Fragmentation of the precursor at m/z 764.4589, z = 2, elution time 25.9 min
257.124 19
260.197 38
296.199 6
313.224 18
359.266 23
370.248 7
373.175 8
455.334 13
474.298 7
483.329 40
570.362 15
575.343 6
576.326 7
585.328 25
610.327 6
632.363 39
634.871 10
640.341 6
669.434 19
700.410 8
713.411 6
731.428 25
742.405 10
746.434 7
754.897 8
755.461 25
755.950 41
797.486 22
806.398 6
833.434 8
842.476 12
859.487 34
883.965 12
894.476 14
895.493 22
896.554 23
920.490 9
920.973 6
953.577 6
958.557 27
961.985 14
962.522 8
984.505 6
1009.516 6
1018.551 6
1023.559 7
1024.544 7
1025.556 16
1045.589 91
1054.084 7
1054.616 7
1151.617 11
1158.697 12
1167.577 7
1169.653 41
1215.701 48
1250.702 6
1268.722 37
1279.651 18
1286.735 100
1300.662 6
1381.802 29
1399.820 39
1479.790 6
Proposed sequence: KLAGLSVQVGTDVLK [high, 99%]
Monoisotopic mass: 1526.9032 Da | Precursor mass error: +0.0 ppm | Share of listed intensity explained: 77% | Backbone bonds with an ion: 14 of 14 | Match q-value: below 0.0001 | Residues the ladder does not order: none
Fragment assignments:
257.124 19 none
260.197 38 y2
296.199 6 b3-NH3
313.224 18 b3
359.266 23 y3
370.248 7 b4
373.175 8 VGTD internal
455.334 13 a5
474.298 7 y4
483.329 40 b5
570.362 15 b6
575.343 6 y5
576.326 7 b12-H2O++
585.328 25 b12++
610.327 6 none
632.363 39 y6
634.871 10 b13++
640.341 6 none
669.434 19 b7
700.410 8 y14++
713.411 6 y7-H2O
731.428 25 y7
742.405 10 none
746.434 7 none
754.897 8 none
755.461 25 parent-H2O++
755.950 41 parent-NH3++
797.486 22 b8
806.398 6 none
833.434 8 none
842.476 12 y8-NH3
859.487 34 y8
883.965 12 none
894.476 14 none
895.493 22 none
896.554 23 b9
920.490 9 none
920.973 6 none
953.577 6 b10
958.557 27 y9
961.985 14 none
962.522 8 none
984.505 6 none
1009.516 6 none
1018.551 6 none
1023.559 7 none
1024.544 7 none
1025.556 16 none
1045.589 91 y10
1054.084 7 none
1054.616 7 b11
1151.617 11 none
1158.697 12 none
1167.577 7 none
1169.653 41 b12
1215.701 48 y12
1250.702 6 b13-H2O
1268.722 37 b13
1279.651 18 none
1286.735 100 y13
1300.662 6 none
1381.802 29 b14
1399.820 39 y14
1479.790 6 none

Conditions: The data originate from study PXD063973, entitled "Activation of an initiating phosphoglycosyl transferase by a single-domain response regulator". This one is from Myxococcus xanthus DK 1622. The sample: strain: DK1622 background; material: cells. The protease used was trypsin. Fragmentation: HCD; instrument: Orbitrap Exploris 480.